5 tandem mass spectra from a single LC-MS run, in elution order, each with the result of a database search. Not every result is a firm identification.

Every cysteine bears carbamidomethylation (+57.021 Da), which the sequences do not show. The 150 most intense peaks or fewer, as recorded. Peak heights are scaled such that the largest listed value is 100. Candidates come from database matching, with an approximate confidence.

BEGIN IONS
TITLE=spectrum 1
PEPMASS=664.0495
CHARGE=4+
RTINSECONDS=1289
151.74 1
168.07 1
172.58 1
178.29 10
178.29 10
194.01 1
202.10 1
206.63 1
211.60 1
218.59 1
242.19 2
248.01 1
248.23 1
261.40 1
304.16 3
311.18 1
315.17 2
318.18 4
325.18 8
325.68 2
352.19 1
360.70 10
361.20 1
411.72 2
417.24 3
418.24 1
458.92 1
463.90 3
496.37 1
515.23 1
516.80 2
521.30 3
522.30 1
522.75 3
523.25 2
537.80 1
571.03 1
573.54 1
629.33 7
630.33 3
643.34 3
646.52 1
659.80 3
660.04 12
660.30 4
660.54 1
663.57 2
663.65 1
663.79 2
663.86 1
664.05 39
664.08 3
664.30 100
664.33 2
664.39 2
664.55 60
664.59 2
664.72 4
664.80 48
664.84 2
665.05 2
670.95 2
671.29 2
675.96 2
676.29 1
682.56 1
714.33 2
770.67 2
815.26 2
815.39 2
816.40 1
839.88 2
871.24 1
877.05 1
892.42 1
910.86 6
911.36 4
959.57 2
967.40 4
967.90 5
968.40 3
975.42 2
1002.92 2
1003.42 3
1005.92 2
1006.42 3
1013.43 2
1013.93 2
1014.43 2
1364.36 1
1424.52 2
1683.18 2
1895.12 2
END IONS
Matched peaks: no ion series assigned
Candidate sequences: unidentified

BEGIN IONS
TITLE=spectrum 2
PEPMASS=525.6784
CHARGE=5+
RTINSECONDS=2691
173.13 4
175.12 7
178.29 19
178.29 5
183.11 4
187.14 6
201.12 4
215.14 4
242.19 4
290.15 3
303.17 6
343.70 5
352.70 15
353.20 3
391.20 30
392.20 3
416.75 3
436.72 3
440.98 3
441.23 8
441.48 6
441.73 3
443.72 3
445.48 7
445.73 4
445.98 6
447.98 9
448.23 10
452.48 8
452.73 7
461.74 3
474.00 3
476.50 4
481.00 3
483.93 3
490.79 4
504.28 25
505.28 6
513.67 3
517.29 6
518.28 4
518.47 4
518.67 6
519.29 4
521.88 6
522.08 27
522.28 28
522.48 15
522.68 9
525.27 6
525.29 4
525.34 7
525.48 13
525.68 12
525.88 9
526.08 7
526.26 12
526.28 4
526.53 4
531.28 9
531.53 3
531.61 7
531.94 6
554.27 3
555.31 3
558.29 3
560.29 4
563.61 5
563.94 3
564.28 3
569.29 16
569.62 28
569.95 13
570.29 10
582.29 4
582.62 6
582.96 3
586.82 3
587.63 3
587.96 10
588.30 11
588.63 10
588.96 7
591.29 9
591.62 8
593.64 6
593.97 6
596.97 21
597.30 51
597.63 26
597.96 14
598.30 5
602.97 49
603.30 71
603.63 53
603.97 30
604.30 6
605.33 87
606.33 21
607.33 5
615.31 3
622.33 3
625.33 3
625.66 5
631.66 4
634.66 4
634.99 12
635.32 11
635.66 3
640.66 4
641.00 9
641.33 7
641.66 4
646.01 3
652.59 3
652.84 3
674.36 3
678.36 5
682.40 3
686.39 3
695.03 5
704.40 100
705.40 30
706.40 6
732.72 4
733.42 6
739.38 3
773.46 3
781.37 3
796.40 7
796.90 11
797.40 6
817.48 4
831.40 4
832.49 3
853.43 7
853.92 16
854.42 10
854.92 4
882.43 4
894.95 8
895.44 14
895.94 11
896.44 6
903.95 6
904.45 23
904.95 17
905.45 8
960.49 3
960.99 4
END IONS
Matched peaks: 175.12 [y1] | 290.15 [y2] | 391.20 [y3] | 504.28 [y4] | 605.33 [y5] | 303.17 [y5++] | 704.40 [y6] | 352.70 [y6++] | 817.48 [y7] | 558.29 [b5] | 615.31 [b6] | 461.74 [b9++] | 586.82 [b11++] | 622.33 [b12++] | 739.38 [b14++] | 796.40 [b15++] | 531.28 [b15+++] | 853.43 [b16++] | 569.29 [b16+++] | 903.95 [b17++] | 602.97 [b17+++] | 960.49 [b18++] | 640.66 [b18+++] | 686.39 [y6-H2O] | 343.70 [y6-H2O++] | 597.30 [b6-H2O] | 894.95 [b17-H2O++] | 895.44 [b17-NH3++] | 521.88 [prec-H2O^5] | 522.08 [prec-NH3^5] | 525.48 [prec^5] | 173.13 [VT-CO internal] | 183.11 [VT-H2O internal] | 187.14 [TI-CO internal] | 201.12 [VT internal] | 215.14 [TI internal] | 353.20 [y6++ M+1] | 392.20 [y3 M+1] | 505.28 [y4 M+1] | 522.28 [prec-NH3^5 M+1] | 522.48 [prec-NH3^5 M+2] | 522.68 [prec-NH3^5 M+3] | 525.68 [prec^5 M+1] | 525.88 [prec^5 M+2] | 526.08 [prec^5 M+3] | 531.61 [b15+++ M+1] | 531.94 [b15+++ M+2] | 569.62 [b16+++ M+1] | 569.95 [b16+++ M+2] | 570.29 [b16+++ M+3] | 598.30 [b6-H2O M+1] | 603.30 [b17+++ M+1] | 603.63 [b17+++ M+2] | 603.97 [b17+++ M+3] | 606.33 [y5 M+1] | 607.33 [y5 M+2] | 641.00 [b18+++ M+1] | 641.33 [b18+++ M+2] | 641.66 [b18+++ M+3] | 705.40 [y6 M+1] | 706.40 [y6 M+2] | 796.90 [b15++ M+1] | 797.40 [b15++ M+2] | 853.92 [b16++ M+1] | 854.42 [b16++ M+2] | 854.92 [b16++ M+3] | 895.94 [b17-NH3++ M+1] | 896.44 [b17-NH3++ M+2] | 904.45 [b17++ M+1] | 904.95 [b17++ M+2] | 905.45 [b17++ M+3] | 960.99 [b18++ M+1]
Candidate sequences:
1) KQVSDGVAHIHASFNNTIVTITDR at M+1 (weak)
2) KQVSDGVAHIHASFNN(+0.98)TIVTITDR (very weak)
3) KQVSDGVAHIHASFN(+0.98)NTIVTITDR (very weak)

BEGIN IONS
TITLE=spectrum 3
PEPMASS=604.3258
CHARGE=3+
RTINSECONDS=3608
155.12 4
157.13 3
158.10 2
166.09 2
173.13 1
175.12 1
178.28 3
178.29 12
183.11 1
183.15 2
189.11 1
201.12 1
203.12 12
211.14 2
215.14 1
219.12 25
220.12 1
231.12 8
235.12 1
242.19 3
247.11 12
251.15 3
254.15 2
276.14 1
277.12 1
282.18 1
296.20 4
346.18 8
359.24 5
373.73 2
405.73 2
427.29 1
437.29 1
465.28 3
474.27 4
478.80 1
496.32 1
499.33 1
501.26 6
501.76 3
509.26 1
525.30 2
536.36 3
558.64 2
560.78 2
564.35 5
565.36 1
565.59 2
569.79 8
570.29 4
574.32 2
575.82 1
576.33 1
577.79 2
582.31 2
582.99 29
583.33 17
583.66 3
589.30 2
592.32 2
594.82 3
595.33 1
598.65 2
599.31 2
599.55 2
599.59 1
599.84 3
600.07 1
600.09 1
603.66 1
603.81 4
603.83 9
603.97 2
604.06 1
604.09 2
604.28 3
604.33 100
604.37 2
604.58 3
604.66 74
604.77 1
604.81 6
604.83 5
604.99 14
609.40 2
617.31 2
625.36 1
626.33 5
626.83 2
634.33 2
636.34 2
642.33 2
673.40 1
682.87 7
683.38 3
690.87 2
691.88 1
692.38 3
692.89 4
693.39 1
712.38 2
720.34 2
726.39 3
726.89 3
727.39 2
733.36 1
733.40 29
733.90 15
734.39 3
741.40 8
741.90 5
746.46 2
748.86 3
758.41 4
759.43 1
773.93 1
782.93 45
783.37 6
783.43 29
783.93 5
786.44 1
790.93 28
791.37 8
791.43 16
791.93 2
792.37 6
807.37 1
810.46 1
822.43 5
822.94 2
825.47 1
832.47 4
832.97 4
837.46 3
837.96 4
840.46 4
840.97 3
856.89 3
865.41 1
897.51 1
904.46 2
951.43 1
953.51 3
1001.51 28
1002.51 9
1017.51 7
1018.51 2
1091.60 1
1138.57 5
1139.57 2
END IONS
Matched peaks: 359.24 [y3] | 474.27 [y4] | 589.30 [y5] | 720.34 [y6] | 791.37 [y7] | 904.46 [y8] | 1001.51 [y9] | 501.26 [y9++] | 1138.57 [y10] | 569.79 [y10++] | 626.33 [y11++] | 682.87 [y12++] | 733.40 [y13++] | 782.93 [y14++] | 832.47 [y15++] | 247.11 [b2] | 346.18 [b3] | 673.40 [b6] | 810.46 [b7] | 405.73 [b7++] | 560.78 [y10-H2O++] | 773.93 [y14-H2O++] | 183.11 [b2-CH4SO] | 282.18 [b3-CH4SO] | 496.32 [b5-CH4SO] | 609.40 [b6-CH4SO] | 746.46 [b7-CH4SO] | 219.12 [a2] | 582.99 [prec-CH4SO+++] | 598.65 [prec-NH3+++] | 604.33 [prec+++] | 173.13 [VT-CO internal] | 183.15 [PI-CO internal] | 201.12 [VT internal] | 211.14 [PI internal] | 215.14 [TL internal] | 235.12 [HP internal] | 251.15 [IH internal] | 427.29 [VTLI internal] | 465.28 [TLIH internal] | 220.12 [a2 M+1] | 501.76 [y9++ M+1] | 570.29 [y10++ M+1] | 583.33 [prec-CH4SO+++ M+1] | 583.66 [prec-CH4SO+++ M+2] | 604.66 [prec+++ M+1] | 626.83 [y11++ M+1] | 683.38 [y12++ M+1] | 733.90 [y13++ M+1] | 783.43 [y14++ M+1] | 783.93 [y14++ M+2] | 792.37 [y7 M+1] | 832.97 [y15++ M+1] | 1002.51 [y9 M+1] | 1139.57 [y10 M+1]
Candidate sequences:
1) M(+15.99)VVTLIHPIAMDDGLR(+14.02) (moderate)
2) M(+15.99)VVTLIHPIAMDD(+14.02)GLR (very weak)
These differ only in where the modification sits.

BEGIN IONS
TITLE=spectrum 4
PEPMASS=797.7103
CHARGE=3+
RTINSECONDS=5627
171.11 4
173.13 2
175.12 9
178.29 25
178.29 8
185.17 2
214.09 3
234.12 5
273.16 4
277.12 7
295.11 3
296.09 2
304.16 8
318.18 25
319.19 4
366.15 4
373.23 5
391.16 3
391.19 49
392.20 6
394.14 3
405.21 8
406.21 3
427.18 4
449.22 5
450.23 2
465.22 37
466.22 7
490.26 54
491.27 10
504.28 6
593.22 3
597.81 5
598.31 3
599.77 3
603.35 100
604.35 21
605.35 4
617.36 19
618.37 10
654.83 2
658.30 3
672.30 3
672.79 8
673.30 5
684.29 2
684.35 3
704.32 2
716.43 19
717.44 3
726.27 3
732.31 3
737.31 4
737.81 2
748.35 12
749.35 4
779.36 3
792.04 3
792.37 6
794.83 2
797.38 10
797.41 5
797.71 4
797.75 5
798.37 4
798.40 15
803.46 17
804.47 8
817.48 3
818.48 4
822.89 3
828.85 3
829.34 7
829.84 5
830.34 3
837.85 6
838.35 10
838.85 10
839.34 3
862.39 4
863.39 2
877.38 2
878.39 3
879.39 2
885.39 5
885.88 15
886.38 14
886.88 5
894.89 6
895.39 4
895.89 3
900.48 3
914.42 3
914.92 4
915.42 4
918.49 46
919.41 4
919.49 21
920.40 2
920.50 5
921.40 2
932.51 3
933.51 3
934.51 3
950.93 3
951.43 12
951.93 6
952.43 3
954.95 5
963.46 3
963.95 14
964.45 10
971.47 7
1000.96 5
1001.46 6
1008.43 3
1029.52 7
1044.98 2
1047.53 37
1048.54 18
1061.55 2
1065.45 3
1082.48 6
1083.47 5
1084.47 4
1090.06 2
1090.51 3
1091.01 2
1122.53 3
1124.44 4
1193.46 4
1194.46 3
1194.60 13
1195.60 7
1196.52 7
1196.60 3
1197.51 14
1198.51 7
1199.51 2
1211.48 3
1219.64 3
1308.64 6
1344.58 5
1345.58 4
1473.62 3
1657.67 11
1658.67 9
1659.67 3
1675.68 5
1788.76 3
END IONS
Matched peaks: 175.12 [y1] | 304.16 [y2] | 391.19 [y3] | 490.26 [y4] | 603.35 [y5] | 716.43 [y6] | 803.46 [y7] | 918.49 [y8] | 1047.53 [y9] | 1194.60 [y10] | 597.81 [y10++] | 1308.64 [y11] | 654.83 [y11++] | 963.95 [y16++] | 171.11 [b2] | 318.18 [b3] | 465.22 [b4] | 748.35 [b6] | 920.40 [b8] | 1197.51 [b10] | 1344.58 [b11] | 1473.62 [b12] | 1675.68 [b14] | 1788.76 [b15] | 900.48 [y8-H2O] | 1029.52 [y9-H2O] | 954.95 [y16-H2O++] | 684.35 [b6-CH4SO] | 1065.45 [b9-H2O] | 1657.67 [b14-H2O] | 792.04 [prec-NH3+++] | 797.71 [prec+++] | 277.12 [FE internal] | 295.11 [FM(+15.99) internal] | 366.15 [AFM(+15.99) internal] | 391.16 [NFE internal] | 319.19 [b3 M+1] | 392.20 [y3 M+1] | 466.22 [b4 M+1] | 491.27 [y4 M+1] | 598.31 [y10++ M+1] | 604.35 [y5 M+1] | 605.35 [y5 M+2] | 717.44 [y6 M+1] | 749.35 [b6 M+1] | 792.37 [prec-NH3+++ M+1] | 804.47 [y7 M+1] | 919.49 [y8 M+1] | 920.50 [y8 M+2] | 921.40 [b8 M+1] | 964.45 [y16++ M+1] | 1048.54 [y9 M+1] | 1195.60 [y10 M+1] | 1196.60 [y10 M+2] | 1198.51 [b10 M+1] | 1199.51 [b10 M+2] | 1345.58 [b11 M+1] | 1658.67 [b14-H2O M+1] | 1659.67 [b14-H2O M+2]
Candidate sequences:
1) VAFM(+15.99)PWN(+0.98)GYNFEDSILVSER (moderate)
2) VAFM(+15.99)PWNGYN(+0.98)FEDSILVSER (very weak)
These differ only in where the modification sits.

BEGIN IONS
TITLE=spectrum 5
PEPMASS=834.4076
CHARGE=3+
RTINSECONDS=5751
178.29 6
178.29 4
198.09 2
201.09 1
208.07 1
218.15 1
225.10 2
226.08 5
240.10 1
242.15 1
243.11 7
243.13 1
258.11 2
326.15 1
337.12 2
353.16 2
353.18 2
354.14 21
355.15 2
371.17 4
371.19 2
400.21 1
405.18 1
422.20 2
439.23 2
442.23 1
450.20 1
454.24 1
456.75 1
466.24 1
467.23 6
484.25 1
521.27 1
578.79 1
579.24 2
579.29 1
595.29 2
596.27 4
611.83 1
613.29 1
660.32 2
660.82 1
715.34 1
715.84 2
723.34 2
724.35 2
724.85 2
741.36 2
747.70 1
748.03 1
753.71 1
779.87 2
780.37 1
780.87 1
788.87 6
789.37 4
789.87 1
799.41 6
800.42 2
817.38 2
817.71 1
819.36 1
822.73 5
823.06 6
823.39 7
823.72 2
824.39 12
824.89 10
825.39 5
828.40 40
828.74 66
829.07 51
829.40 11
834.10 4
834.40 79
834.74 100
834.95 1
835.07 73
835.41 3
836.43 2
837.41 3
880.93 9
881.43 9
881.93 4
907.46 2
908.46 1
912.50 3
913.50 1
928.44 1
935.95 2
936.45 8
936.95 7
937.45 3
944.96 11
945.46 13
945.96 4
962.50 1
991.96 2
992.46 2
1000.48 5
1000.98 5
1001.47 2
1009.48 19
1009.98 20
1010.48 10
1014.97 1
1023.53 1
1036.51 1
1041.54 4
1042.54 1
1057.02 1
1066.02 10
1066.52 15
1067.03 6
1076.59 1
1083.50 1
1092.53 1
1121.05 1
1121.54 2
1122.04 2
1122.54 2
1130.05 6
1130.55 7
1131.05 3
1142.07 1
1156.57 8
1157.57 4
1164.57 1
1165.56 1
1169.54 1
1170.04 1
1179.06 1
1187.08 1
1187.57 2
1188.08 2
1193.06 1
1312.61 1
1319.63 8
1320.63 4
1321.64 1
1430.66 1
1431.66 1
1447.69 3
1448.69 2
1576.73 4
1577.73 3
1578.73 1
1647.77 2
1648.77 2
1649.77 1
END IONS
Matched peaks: 799.41 [y6] | 400.21 [y6++] | 912.50 [y7] | 456.75 [y7++] | 1041.54 [y8] | 521.27 [y8++] | 1156.57 [y9] | 578.79 [y9++] | 1319.63 [y10] | 660.32 [y10++] | 1447.69 [y11] | 724.35 [y11++] | 1576.73 [y12] | 788.87 [y12++] | 1647.77 [y13] | 824.39 [y13++] | 880.93 [y14++] | 944.96 [y15++] | 1009.48 [y16++] | 1066.02 [y17++] | 1130.05 [y18++] | 753.71 [y18+++] | 1187.08 [y19++] | 243.11 [b2] | 371.17 [b3] | 484.25 [b4] | 613.29 [b5] | 741.36 [b6] | 1023.53 [y8-H2O] | 1430.66 [y11-NH3] | 715.34 [y11-H2O++] | 715.84 [y11-NH3++] | 779.87 [y12-H2O++] | 935.95 [y15-H2O++] | 936.45 [y15-NH3++] | 1000.48 [y16-H2O++] | 1057.02 [y17-H2O++] | 1121.05 [y18-H2O++] | 1121.54 [y18-NH3++] | 225.10 [b2-H2O] | 226.08 [b2-NH3] | 353.16 [b3-H2O] | 354.14 [b3-NH3] | 466.24 [b4-H2O] | 467.23 [b4-NH3] | 595.29 [b5-H2O] | 596.27 [b5-NH3] | 723.34 [b6-H2O] | 836.43 [b7-H2O] | 837.41 [b7-NH3] | 907.46 [b8-H2O] | 908.46 [b8-NH3] | 1036.51 [b9-H2O] | 1164.57 [b10-H2O] | 1169.54 [b19-NH3++] | 828.40 [prec-H2O+++] | 834.40 [prec+++] | 201.09 [AE internal] | 240.10 [EQ-H2O internal] | 242.15 [QL internal] | 243.13 [LE internal] | 258.11 [EQ internal] | 353.18 [QLE-H2O internal] | 371.19 [QLE internal] | 442.23 [EQLA internal] | 355.15 [b3-NH3 M+1] | 579.29 [y9++ M+1] | 660.82 [y10++ M+1] | 724.85 [y11++ M+1] | 780.37 [y12-H2O++ M+1] | 780.87 [y12-H2O++ M+2] | 789.37 [y12++ M+1] | 789.87 [y12++ M+2] | 800.42 [y6 M+1] | 824.89 [y13++ M+1] | 825.39 [y13++ M+2] | 828.74 [prec-H2O+++ M+1] | 829.07 [prec-H2O+++ M+2] | 829.40 [prec-H2O+++ M+3] | 834.74 [prec+++ M+1] | 835.07 [prec+++ M+2] | 835.41 [prec+++ M+3] | 881.43 [y14++ M+1] | 881.93 [y14++ M+2] | 913.50 [y7 M+1] | 936.95 [y15-NH3++ M+1] | 937.45 [y15-NH3++ M+2] | 945.46 [y15++ M+1] | 945.96 [y15++ M+2] | 1000.98 [y16-H2O++ M+1] | 1001.47 [y16-H2O++ M+2] | 1009.98 [y16++ M+1] | 1010.48 [y16++ M+2] | 1042.54 [y8 M+1] | 1066.52 [y17++ M+1] | 1067.03 [y17++ M+2] | 1122.04 [y18-NH3++ M+1] | 1122.54 [y18-NH3++ M+2] | 1130.55 [y18++ M+1] | 1131.05 [y18++ M+2] | 1157.57 [y9 M+1] | 1165.56 [b10-H2O M+1] | 1170.04 [b19-NH3++ M+1] | 1187.57 [y19++ M+1] | 1188.08 [y19++ M+2] | 1320.63 [y10 M+1] | 1321.64 [y10 M+2] | 1431.66 [y11-NH3 M+1] | 1448.69 [y11 M+1] | 1577.73 [y12 M+1] | 1578.73 [y12 M+2] | 1648.77 [y13 M+1] | 1649.77 [y13 M+2]
Candidate sequences:
1) QNQLEQLAEQYDELKHE(-18.01)FEK (weak)
2) QNQLEQLAEQYDELKHEFE(-18.01)K (weak)
These differ only in where the modification sits.

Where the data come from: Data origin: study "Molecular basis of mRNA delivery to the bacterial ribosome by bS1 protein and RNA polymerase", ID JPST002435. Species: Escherichia coli. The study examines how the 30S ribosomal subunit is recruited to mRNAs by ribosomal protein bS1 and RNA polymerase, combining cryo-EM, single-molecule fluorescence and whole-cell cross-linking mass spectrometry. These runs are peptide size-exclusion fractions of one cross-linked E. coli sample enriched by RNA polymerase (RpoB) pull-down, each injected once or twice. The sample: fraction: peptide SEC fraction 8. Proteolysis: trypsin. Instrument and fragmentation method: Orbitrap Fusion Lumos, HCD.